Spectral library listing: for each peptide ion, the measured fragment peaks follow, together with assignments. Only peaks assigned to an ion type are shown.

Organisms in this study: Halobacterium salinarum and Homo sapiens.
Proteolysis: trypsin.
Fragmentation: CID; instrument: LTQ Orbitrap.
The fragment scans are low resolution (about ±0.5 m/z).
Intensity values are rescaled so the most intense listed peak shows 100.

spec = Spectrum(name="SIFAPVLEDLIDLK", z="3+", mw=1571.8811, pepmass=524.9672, data={686.68: (100, "y12++"), 488.23: (27, "y4"), 615.14: (20, "b6"), 716.42: (16, "y6"), 375.02: (16, "y3"), 479.52: (13, "y8++"), 577.86: (13, "y10++"), 601.28: (12, "y5"), 1085.42: (12, "b10"), 599.54: (10, "b11++"), 543.12: (9, "b10++"), 728.29: (9, "b7"), 200.97: (9, "b2"), 845.34: (9, "y7"), 358.80: (8, "y6++"), 489.23: (7, "y4 13C"), 713.96: (7, "b13++"), 419.25: (6, "b4")})
Probability: 99%

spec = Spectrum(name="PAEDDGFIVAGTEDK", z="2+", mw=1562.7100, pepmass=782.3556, data={719.24: (100, "y7"), 620.18: (90, "y6"), 773.52: (78, "p-H2O++"), 1036.36: (66, "y10"), 528.12: (61, "b5"), 549.18: (59, "y5"), 832.35: (58, "y8"), 1395.50: (36, "y13"), 413.08: (36, "b4"), 1151.39: (36, "y11"), 944.19: (34, "b9"), 1037.35: (30, "y10 13C"), 845.20: (28, "b8"), 1266.33: (27, "y12"), 621.11: (27, "y6 13C"), 732.12: (23, "b7"), 1015.34: (23, "b10"), 720.24: (22, "y7 13C"), 1152.39: (19, "y11 13C"), 1396.52: (18, "y13 13C"), 714.15: (17, "b7-H2O"), 1267.38: (17, "y12 13C"), 698.36: (16, "y13++"), 833.36: (13, "y8 13C"), 979.50: (13, "y9"), 689.36: (12, "y13-H2O++"), 567.24: (12, "y11-H2O++ or b6-H2O"), 827.20: (12, "b8-H2O"), 1016.29: (11, "b10 13C")})
Probability: 90%

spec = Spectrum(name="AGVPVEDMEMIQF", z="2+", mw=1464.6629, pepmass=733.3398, data={1172.17: (100, "b11"), 294.06: (43, "y2"), 1059.22: (30, "b10"), 276.05: (21, "y2-H2O"), 928.17: (13, "b9"), 407.13: (9, "y3"), 538.19: (6, "y4"), 1042.18: (6, "y8"), 799.15: (5, "b8"), 913.16: (4, "y7"), 424.22: (4, "b5"), 1238.31: (4, "y10"), 668.36: (3, "b7"), 1043.27: (3, "y8 13C"), 408.13: (3, "y3 13C"), 553.25: (3, "b6")})
Probability: 99%

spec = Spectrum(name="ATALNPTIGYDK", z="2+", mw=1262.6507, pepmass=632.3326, data={793.33: (100, "y7"), 907.34: (71, "y8"), 623.19: (34, "p-H2O++"), 794.34: (30, "y7 13C"), 471.10: (28, "b5"), 482.22: (22, "y4"), 454.08: (19, "b5-NH3 or y8++"), 908.41: (18, "y8 13C"), 546.21: (14, "y10++"), 357.04: (12, "b4"), 1020.51: (10, "y9"), 782.21: (9, "b8"), 1091.41: (8, "y10"), 329.01: (8, "a4"), 225.96: (8, "b3-H2O"), 453.15: (7, "b5-H2O"), 262.08: (7, "y2"), 595.18: (6, "y5"), 765.23: (6, "b8-NH3"), 764.32: (6, "b8-H2O"), 1021.36: (5, "y9 13C"), 472.07: (4, "b5 13C"), 425.13: (4, "y3"), 775.24: (4, "y7-H2O"), 1092.38: (4, "y10 13C"), 783.16: (3, "b8 13C"), 596.80: (3, "y11++"), 483.20: (3, "y4 13C")})
Probability: 99%

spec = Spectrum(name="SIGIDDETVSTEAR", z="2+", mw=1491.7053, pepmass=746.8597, data={563.29: (100, "y5"), 1122.40: (81, "y10"), 763.39: (35, "y7"), 1123.44: (33, "y10 13C"), 646.78: (33, "y12++"), 662.25: (25, "y6"), 1007.34: (24, "y9"), 1292.44: (24, "y12"), 476.29: (23, "y4"), 737.81: (20, "p-H2O++"), 912.18: (19, "b9-H2O"), 564.25: (19, "y5 13C"), 1293.48: (18, "y12 13C"), 930.23: (15, "b9"), 892.35: (15, "y8"), 712.17: (14, "b7-H2O"), 730.13: (14, "b7"), 637.83: (13, "y12-H2O++"), 375.23: (10, "y3"), 1008.43: (10, "y9 13C"), 813.20: (10, "b8-H2O"), 999.29: (8, "b10-H2O"), 893.44: (8, "y8 13C"), 913.22: (7, "b9-H2O 13C"), 246.16: (7, "y2"), 764.33: (7, "y7 13C"), 343.02: (7, "a4"), 663.23: (7, "y6 13C"), 486.14: (6, "b5"), 477.21: (6, "y4 13C"), 1247.37: (6, "b12"), 931.31: (6, "b9 13C"), 371.01: (5, "b4")})
Probability: 99%